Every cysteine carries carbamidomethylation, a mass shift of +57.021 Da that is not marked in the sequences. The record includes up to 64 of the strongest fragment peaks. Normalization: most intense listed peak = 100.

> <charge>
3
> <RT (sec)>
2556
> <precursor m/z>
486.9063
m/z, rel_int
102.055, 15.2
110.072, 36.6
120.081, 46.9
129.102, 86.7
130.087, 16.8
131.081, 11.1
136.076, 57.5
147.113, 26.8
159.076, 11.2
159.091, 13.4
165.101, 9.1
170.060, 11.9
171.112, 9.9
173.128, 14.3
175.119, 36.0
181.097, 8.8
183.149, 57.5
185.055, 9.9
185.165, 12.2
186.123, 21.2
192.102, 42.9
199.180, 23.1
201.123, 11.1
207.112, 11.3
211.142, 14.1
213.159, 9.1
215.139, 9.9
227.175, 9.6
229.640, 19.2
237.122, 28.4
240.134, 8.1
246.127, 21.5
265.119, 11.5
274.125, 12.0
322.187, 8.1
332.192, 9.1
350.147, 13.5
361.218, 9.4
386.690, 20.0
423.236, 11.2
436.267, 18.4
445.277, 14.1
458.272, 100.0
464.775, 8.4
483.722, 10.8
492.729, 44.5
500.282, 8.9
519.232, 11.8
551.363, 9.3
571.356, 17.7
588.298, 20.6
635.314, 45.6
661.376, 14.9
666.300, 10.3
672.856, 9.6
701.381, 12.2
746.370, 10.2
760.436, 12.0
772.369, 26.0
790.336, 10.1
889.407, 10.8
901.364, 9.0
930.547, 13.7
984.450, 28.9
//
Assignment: YTPIPDHPDFTR
Confidence: 99%
Mods: none; Monoisotopic mass: 1457.6939 Da; Precursor error: +2.2 ppm; Share of listed intensity explained: 32%; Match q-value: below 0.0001; Protein match: Nebulin-related-anchoring protein (Nrap, Q80XB4); Taxon: Mus musculus; Precursor neutral mass: 1457.697 Da; Stretches of unproven order: Y1-T2, P3-I4, P5-D6, P8-D9, F10-T11
Ion assignments:
110.072 immonium H
120.081 immonium F
136.076 immonium Y
175.119 y1
237.122 a2
265.119 b2
350.147 PDH internal
386.690 y6++
423.236 y3
483.722 y8-H2O++
492.729 y8++
635.314 y5
772.369 y6
984.450 y8
Looks chimeric with: DDNGKPYVLPSVR (3+), giving y3 361.218, y4 458.272, y5 571.356, b7 790.336, b8 889.407

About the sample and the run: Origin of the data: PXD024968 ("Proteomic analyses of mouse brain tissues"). The analysed material came from Mus musculus. The proteins underwent trypsin digestion. Fragmentation was carried out by HCD, with Q Exactive HF as the instrument.